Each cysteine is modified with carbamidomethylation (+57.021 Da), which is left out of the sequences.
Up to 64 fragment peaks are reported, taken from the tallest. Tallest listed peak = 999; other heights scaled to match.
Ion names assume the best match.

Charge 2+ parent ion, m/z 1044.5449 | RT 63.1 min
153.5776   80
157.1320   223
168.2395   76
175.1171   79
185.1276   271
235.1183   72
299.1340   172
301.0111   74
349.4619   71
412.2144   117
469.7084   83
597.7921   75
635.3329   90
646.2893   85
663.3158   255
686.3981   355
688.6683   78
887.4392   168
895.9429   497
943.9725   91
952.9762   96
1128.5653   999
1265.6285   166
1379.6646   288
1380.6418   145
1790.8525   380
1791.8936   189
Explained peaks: a2 157.1320 | y1 175.1171 | b2 185.1276 | int. HP 235.1183 | int. PSN 299.1340 | int. IPSN 412.2144 | int. PSNINH 663.3158 | y6 686.3981 | y16++ 895.9429 | y17-NH3++ 943.9725 | y10 1128.5653 | y11 1265.6285 | y12 1379.6646
Top hit: AIIPSNINHPESEPMIIGR
Certainty: 90%
Not ruled out: -
Theoretical neutral mass: 2087.0834 Da
Intensity explained: 68%
Backbone bonds with an ion: 7 of 18
Organism: Nitrospira moscoviensis
Neutral mass: 2087.075 Da

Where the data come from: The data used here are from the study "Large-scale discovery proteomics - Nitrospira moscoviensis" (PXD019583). The sample was prepared from Nitrospira moscoviensis. Digestion of the proteins employed trypsin. The data come from Q Exactive.